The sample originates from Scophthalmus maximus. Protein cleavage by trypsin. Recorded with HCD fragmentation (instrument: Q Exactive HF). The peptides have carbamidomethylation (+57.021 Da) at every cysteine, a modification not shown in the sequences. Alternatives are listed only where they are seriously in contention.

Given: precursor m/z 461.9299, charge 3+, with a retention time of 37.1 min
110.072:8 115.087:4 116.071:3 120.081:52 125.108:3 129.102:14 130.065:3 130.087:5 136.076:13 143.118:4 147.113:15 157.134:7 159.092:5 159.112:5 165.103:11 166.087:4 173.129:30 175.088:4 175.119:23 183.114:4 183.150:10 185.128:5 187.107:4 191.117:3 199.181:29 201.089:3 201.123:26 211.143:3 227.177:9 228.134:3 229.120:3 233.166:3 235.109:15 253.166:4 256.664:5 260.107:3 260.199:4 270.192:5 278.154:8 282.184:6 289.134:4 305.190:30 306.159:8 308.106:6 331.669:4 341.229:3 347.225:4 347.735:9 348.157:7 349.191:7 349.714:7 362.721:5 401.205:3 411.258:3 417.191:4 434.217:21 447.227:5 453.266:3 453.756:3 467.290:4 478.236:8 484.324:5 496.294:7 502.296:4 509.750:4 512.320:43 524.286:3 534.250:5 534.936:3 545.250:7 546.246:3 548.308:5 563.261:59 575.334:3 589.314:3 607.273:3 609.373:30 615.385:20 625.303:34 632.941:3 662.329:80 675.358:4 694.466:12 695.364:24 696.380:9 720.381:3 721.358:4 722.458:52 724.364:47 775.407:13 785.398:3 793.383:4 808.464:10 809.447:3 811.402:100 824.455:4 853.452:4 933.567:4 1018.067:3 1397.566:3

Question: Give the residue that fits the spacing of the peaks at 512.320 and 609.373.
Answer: The spacing comes out at 97.053. That corresponds to proline (P), residue mass 97.053.

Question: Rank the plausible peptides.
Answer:
#1 IRLEPIVEQMR (prob. 0.99)

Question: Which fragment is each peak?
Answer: 662.33: y5; 563.26: y4; 722.46: b6; 512.32: b4; 305.19: b5++; 609.37: b5; 175.12: y1; 434.22: y3; 775.41: y6; 306.16: y2; 545.25: y4-H2O; 256.66: b4++; 270.19: b2; 484.32: a4; 331.67: y5++; 417.19: y3-NH3; 253.17: b2-NH3; 289.13: y2-NH3
Likely interfering peptide: ISVFEAMK (2+), giving 147.11: y1; 201.12: b2; 278.15: y2; 349.19: y3; 478.24: y4; 625.30: y5; 811.40: y7